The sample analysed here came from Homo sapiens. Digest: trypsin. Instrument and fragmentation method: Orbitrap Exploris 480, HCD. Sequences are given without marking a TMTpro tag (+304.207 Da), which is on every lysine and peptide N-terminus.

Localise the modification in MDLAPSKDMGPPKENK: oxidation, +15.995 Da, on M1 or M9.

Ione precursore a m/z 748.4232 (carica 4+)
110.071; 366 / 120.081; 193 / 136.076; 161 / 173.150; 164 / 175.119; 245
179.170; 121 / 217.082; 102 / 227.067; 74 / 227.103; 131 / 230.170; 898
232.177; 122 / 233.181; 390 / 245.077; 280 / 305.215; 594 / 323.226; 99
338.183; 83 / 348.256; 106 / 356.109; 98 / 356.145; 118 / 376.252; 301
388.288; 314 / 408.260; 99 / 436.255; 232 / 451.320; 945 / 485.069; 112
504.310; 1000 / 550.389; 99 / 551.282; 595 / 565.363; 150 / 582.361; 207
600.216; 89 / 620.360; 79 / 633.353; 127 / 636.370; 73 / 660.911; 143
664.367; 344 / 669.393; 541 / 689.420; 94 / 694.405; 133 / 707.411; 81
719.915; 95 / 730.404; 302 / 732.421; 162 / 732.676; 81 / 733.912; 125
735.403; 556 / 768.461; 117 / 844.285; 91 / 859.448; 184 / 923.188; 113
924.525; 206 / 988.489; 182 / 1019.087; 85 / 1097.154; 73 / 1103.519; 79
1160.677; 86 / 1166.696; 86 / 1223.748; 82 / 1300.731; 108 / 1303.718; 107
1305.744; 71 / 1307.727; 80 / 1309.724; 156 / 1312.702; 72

The residue carrying it is M9: MDLAPSKDM(ox)GPPKENK. The modification must be on M9, not on M1, to fit b2 at 551.282, b3 at 664.367 and b4 at 735.403.

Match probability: 99%
Ion assignments:
| m/z | ion |
|---|---|
| 305.215 | tag ion |
| 408.260 | a1 |
| 436.255 | b1 |
| 451.320 | y1 |
| 551.282 | b2 |
| 565.363 | y2 |
| 636.370 | a3 |
| 660.911 | y6++ |
| 664.367 | b3 |
| 689.420 | y7++ |
| 694.405 | y3 |
| 707.411 | a4 |
| 732.421 | precursor-CH4SO++++ |
| 732.676 | precursor-CH4SO++++ iso1 |
| 733.912 | b8++ |
| 735.403 | b4 |